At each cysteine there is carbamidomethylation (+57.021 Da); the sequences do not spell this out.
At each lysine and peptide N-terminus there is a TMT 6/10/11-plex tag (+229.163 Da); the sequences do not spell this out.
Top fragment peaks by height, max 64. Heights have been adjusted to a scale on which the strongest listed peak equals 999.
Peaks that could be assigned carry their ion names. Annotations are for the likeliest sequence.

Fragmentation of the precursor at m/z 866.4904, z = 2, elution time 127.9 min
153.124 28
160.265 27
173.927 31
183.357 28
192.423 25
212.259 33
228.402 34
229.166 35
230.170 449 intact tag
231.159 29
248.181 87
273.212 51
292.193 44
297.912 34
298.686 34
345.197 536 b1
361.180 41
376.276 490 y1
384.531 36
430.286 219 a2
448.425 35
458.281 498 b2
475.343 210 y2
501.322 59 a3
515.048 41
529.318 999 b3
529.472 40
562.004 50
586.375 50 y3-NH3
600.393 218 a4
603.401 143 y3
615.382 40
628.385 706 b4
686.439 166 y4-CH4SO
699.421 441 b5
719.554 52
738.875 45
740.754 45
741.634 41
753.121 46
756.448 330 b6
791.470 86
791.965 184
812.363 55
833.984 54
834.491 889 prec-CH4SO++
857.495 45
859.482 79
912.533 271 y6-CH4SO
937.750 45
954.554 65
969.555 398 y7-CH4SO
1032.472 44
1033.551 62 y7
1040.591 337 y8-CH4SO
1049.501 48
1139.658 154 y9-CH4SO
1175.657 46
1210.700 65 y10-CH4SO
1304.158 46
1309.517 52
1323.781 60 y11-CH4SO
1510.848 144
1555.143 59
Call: DLAVAGPEM[+15.9949]QVK
Estimated confidence: firm
Modified residues: oxidation on M9
Monoisotopic mass: 1730.9643 Da
Intensity explained: 79%
Backbone bonds with an ion: 9 of 11
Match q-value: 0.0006
From protein: Major vault protein (MVP, Q14764)
Residues: 809-820
Taxon: Homo sapiens
Residues the ladder does not order: P7-M9

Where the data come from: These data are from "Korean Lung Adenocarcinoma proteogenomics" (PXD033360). Derived from Homo sapiens. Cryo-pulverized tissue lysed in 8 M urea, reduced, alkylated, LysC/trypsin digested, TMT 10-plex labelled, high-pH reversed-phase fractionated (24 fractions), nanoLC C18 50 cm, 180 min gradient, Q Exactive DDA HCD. Sample details: material: lung tissue; clinical group: never-smoker lung adenocarcinoma without EGFR or ALK alteration; extract: tryptic peptides, high-pH reversed-phase fraction, global proteome; fraction: 10. Peptides were produced with trypsin as the protease. The mass spectrometer used was Q Exactive, with HCD as the fragmentation method.